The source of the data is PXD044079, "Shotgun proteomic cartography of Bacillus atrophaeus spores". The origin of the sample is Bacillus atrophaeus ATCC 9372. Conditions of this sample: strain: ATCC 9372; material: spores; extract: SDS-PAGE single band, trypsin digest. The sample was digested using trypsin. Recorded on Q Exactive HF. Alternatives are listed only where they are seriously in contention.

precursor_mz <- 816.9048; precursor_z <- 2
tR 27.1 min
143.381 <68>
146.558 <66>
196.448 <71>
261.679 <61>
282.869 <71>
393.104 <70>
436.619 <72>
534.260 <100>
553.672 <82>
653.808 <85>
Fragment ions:
- b4, 534.260
- b11-NH3 2+, 653.808
Proposed sequence: VYRDPSKNEAYYK (0.60)
Neutral mass: 1631.795 Da